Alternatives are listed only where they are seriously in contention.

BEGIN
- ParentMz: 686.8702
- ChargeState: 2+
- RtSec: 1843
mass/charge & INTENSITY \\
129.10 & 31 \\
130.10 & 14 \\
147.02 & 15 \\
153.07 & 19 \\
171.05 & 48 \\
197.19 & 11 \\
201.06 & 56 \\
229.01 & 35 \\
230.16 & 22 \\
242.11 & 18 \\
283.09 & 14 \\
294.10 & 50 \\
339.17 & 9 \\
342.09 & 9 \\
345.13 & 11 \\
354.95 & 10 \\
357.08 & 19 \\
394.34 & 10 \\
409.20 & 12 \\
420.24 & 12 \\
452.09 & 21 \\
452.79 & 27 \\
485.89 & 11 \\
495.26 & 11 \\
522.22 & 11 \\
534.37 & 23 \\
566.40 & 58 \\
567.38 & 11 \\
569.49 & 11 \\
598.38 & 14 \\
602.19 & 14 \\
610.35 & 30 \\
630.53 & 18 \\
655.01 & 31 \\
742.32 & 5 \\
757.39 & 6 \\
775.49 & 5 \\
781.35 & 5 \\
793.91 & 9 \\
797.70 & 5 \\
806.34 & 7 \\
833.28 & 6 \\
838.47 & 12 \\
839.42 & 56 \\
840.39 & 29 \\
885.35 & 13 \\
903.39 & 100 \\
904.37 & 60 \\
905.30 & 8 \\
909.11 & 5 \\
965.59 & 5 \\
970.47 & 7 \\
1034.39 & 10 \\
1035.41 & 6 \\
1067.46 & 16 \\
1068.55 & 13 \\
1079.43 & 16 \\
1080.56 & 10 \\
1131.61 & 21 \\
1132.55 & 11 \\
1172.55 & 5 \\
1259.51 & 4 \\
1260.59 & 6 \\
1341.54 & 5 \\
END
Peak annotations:
  129.10 y1-H2O
  147.02 y1
  153.07 b2-H2O
  171.05 b2
  242.11 b3
  294.10 y2
  339.17 b4
  409.20 y3
  452.09 b5-H2O or y8++
  522.22 y4
  566.40 y10++
  630.53 y12++
  806.34 y7
  833.28 b9-H2O
  885.35 y8-H2O
  903.39 y8
  904.37 y8 13C
  1034.39 y9
  1035.41 y9 13C
  1079.43 b11
  1080.56 b11 13C
  1131.61 y10
  1132.55 y10 13C
  1259.51 y12
Peptide matches:
  IGAPMPGKVIDM[Oxidation]K, very high
Monoisotopic mass: 1371.7254 Da | Error: +0.3 ppm | Matched intensity: 49% | Backbone bonds with an ion: 10 of 12 | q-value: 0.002 | Species: Xenopus laevis | Observed mass: 1371.726 Da

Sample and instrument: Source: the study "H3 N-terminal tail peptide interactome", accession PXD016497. Species: Xenopus laevis. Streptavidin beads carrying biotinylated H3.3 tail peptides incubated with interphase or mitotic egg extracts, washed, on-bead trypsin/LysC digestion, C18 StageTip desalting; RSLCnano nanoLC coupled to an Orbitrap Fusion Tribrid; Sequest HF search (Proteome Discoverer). Conditions of this sample: material: egg extract; extract: biotinylated H3.3 N-terminal tail peptide pull-down, streptavidin beads. Proteins were cut into peptides with trypsin. MS/MS fragmentation: HCD. Fragment tolerance: 0.5 m/z.